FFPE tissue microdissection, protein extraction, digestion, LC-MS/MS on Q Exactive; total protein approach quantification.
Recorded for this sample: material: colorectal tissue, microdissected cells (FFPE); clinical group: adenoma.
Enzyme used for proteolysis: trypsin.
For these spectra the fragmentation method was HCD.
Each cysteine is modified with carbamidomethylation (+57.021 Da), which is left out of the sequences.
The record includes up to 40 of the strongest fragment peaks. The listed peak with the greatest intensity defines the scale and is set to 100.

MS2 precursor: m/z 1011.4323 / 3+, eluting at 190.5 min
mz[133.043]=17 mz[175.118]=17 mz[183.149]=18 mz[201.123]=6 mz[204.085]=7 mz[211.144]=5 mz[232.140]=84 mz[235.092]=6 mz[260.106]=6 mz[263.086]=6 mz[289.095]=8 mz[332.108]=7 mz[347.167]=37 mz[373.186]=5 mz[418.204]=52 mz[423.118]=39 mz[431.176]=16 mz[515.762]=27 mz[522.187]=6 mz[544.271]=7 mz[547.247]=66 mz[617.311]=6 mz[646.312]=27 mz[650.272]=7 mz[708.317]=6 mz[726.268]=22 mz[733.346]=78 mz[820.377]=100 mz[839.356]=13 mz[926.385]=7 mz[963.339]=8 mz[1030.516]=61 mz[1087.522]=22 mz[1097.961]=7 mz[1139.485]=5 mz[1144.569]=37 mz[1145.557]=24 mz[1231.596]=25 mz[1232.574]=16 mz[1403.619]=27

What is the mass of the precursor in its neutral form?
From (m/z − 1.00728) × 3 we get 3031.275 Da.

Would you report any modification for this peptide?
No, there is none to report.

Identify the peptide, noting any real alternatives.
MMCVGFLSGGVDSCQGDSGGPLSSVEADGR
Posterior probability: 0.99

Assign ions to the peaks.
{"Imm-C(cam)": 133.043, "y1": 175.118, "internal PL-CO": 183.149, "internal LS": 201.123, "internal PL": 211.144, "y2": 232.140, "a2": 235.092, "internal CV": 260.106, "b2": 263.086, "internal CQ": 289.095, "y3": 347.167, "y4": 418.204, "b3": 423.118, "y10 2+": 515.762, "b4": 522.187, "y11 2+": 544.271, "y5": 547.247, "y6": 646.312, "b6": 726.268, "y7": 733.346, "y8": 820.377, "b7": 839.356, "b8": 926.385, "y10": 1030.516, "y11": 1087.522, "b11": 1139.485, "y12": 1144.569, "y13": 1231.596, "y15": 1403.619}

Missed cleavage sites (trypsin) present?
No missed cleavages.

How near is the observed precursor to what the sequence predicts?
Compared with the calculated m/z (1011.4333), the error amounts to -1.0 ppm.

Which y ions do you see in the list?
y1, y2, y3, y4, y5, y6, y7, y8, y10, y11, y12, y13 and y15.

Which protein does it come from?
Suppressor of tumorigenicity 14 protein (ST14, Q9Y5Y6), residues 788 to 817.